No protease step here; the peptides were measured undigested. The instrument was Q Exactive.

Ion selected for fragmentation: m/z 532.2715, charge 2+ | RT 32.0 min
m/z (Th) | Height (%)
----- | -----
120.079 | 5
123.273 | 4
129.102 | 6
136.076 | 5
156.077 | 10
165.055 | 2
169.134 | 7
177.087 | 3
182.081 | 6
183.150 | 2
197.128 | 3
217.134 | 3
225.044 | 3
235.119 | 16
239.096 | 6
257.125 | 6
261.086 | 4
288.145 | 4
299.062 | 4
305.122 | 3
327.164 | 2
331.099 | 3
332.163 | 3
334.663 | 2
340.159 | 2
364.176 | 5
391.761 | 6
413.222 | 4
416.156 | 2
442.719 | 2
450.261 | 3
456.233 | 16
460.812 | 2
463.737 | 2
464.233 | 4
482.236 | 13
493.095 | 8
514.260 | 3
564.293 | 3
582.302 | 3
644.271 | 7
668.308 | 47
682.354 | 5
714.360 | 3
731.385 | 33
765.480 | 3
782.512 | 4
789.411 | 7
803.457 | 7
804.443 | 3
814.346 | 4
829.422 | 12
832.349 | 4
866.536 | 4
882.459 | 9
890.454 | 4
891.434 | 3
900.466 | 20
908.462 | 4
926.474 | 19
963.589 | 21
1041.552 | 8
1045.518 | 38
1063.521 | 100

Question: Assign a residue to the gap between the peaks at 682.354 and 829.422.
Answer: Gap of 147.068 observed, consistent with residue mass 147.068 for phenylalanine (F).

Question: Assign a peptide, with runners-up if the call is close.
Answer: HPFSLPQTH [secure, 99%]

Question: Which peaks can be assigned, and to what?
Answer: 156.08 (y1); 257.13 (y2); 482.24 (y4); 682.35 (y6); 829.42 (y7); 926.47 (y8); 463.74 (y8(2+)); 235.12 (b2); 582.30 (b5); 908.46 (b8); 364.18 (b3-18); 564.29 (b5-18); 789.41 (b7-18); 890.45 (b8-18); 891.43 (b8-17); 327.16 (PQT internal); 332.16 (PFS internal); 120.08 (immonium F)

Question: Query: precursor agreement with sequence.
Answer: The theoretical m/z is 532.2696, which gives an error of +3.5 ppm.

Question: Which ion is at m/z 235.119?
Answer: m/z 235.119: b2, the first 2 residues (HP), charge 1+.